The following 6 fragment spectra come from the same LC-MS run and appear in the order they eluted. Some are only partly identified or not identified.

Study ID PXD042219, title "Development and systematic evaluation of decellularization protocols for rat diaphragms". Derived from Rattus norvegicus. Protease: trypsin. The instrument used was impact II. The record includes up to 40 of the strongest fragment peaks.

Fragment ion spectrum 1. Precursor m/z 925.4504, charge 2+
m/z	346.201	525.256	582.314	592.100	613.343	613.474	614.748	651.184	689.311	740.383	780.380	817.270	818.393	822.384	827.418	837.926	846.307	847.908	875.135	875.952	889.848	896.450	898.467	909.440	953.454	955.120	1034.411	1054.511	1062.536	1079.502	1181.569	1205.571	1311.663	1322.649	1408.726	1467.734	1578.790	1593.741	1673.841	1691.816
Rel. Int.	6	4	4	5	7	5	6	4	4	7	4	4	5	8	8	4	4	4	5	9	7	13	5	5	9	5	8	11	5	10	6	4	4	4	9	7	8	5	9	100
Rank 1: TGP(+15.99)P(+15.99)GPSGITGP(+15.99)P(+15.99)GPP(+15.99)GAAGK
Certainty: 0.25
Other possibilities: TGP(+15.99)P(+15.99)GPSGITGPP(+15.99)GP(+15.99)P(+15.99)GAAGK [0.05]; something else [0.70]
The site of the modification is ambiguous.
Precursor neutral mass: 1848.886 Da
Annotated peaks for the leading candidate: y19 = 1691.816 | y10 = 896.450 | y12 = 1054.511 | y11 = 953.454 | y19-H2O = 1673.841 | y16 = 1408.726 | y18 = 1578.790 | y15 = 1311.663

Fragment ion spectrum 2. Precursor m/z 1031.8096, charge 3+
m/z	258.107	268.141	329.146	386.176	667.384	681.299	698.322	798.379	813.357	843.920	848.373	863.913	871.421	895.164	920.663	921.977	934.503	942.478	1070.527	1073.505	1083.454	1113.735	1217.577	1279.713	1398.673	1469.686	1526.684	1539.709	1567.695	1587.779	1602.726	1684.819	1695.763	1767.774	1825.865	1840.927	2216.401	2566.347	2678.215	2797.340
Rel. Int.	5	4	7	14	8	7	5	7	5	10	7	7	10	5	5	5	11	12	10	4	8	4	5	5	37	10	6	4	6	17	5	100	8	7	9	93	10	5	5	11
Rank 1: GP(+15.99)SGAP(+15.99)GP(+15.99)DGNKGEAGAVGAP(+15.99)GSAGASGP(+15.99)GGLPGER
Certainty: 0.20
Other possibilities: GP(+15.99)SGAP(+15.99)GP(+15.99)DGNKGEAGAVGAP(+15.99)GSAGASGPGGLP(+15.99)GER [0.15]; something else [0.65]
The site of the modification is ambiguous.
Precursor neutral mass: 3092.407 Da
Annotated peaks for the leading candidate: y16 = 1398.673 | y10 = 942.478 | y12 = 1070.527 | y17 = 1469.686 | b20 = 1695.763 | b12 = 1083.454 | int P(+15.99)SGA = 329.146 | b20++ = 848.373 | b18 = 1567.695 | b3 = 258.107 | a18 = 1539.709

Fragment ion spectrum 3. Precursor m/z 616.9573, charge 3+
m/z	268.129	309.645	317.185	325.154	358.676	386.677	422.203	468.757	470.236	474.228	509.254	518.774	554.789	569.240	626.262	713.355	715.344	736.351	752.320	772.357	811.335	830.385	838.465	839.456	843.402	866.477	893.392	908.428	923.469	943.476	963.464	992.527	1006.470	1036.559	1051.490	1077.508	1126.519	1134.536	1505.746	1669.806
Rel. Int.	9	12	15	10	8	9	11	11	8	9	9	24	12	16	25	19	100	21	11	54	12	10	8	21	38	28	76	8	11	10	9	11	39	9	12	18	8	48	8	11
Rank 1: GPP(+15.99)GP(+15.99)MGPP(+15.99)GLAGPP(+15.99)GESGR
Certainty: 0.20
Other possibilities: GPP(+15.99)GPM(+15.99)GPP(+15.99)GLAGPP(+15.99)GESGR [0.10]; something else [0.70]
The site of the modification is ambiguous.
Precursor neutral mass: 1847.850 Da
Annotated peaks for the leading candidate: y7 = 715.344 | b10 = 893.392 | y8 = 772.357 | b13 = 1134.536 | b11 = 1006.470 | y9 = 843.402 | b7 = 626.262 | b12 = 1077.508 | b6 = 569.240 | y6++ = 309.645 | y9++ = 422.203 | b4 = 325.154 | b3 = 268.129 | y8++ = 386.677 | y10-NH3++ = 470.236

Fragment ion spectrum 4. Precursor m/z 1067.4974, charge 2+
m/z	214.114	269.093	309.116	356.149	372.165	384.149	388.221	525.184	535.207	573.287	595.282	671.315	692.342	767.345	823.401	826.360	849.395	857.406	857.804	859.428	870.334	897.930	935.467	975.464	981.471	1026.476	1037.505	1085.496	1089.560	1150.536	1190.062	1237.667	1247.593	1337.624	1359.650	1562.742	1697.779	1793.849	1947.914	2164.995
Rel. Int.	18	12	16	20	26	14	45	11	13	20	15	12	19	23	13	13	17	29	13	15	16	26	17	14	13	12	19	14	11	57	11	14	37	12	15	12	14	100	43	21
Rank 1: GEPGPP(+15.99)GPAGFAGPP(+15.99)GADGQP(+15.99)GAK
Certainty: 0.20
Other possibilities: GEP(+15.99)GPPGPAGFAGPP(+15.99)GADGQP(+15.99)GAK [0.05]; something else [0.75]
The site of the modification is ambiguous.
Precursor neutral mass: 2132.980 Da
Annotated peaks for the leading candidate: y20 = 1793.849 | y4 = 388.221 | y22 = 1947.914 | y11 = 1026.476 | y15-NH3++ = 671.315

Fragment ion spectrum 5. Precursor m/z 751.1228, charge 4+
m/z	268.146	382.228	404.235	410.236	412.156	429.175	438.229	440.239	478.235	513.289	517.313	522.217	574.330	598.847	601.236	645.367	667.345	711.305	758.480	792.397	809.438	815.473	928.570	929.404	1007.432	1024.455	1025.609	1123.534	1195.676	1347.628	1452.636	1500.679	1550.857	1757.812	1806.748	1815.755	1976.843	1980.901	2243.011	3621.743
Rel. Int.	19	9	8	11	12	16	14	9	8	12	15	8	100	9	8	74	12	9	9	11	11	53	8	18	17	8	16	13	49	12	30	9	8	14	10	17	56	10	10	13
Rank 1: GDAGQP(+15.99)GEKGP(+15.99)P(+15.99)GAQGPP(+15.99)GSP(+15.99)GPLGIAGLTGAR
Certainty: 0.35
Other possibilities: something else [0.65]
Precursor neutral mass: 3000.462 Da
Annotated peaks: y6 = 574.330 | y7 = 645.367 | b22 = 1976.843 | y9 = 815.473 | y13 = 1195.676 | b16 = 1452.636 | b5 = 429.175 | y11 = 1025.609 | y5 = 517.313

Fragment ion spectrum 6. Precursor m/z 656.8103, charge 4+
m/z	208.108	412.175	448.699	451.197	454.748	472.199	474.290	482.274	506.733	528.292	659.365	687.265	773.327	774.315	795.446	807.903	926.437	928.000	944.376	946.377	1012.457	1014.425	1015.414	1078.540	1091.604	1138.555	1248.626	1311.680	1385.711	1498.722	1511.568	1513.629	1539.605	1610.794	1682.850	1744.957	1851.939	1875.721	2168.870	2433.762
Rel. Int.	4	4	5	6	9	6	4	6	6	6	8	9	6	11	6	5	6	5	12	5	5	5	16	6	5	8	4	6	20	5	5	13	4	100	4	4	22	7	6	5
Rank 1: GDRGENGSP(+15.99)GAP(+15.99)GAPGHP(+15.99)GPP(+15.99)GPVGPSGK
Certainty: 0.10
Other possibilities: GDRGENGSP(+15.99)GAPGAP(+15.99)GHP(+15.99)GPP(+15.99)GPVGPSGK [0.10]; GDRGENGSP(+15.99)GAPGAP(+15.99)GHP(+15.99)GP(+15.99)PGPVGPSGK [0.05]; GDRGENGSP(+15.99)GAP(+15.99)GAPGHP(+15.99)GP(+15.99)PGPVGPSGK [0.05]; something else [0.70]
The site of the modification is ambiguous.
Precursor neutral mass: 2623.212 Da
Annotated peaks for the leading candidate: y18 = 1610.794 | y10++ = 454.748 | y21++ = 926.437 | y12 = 1078.540 | b10++ = 472.199 | b8 = 773.327 | b11 = 1014.425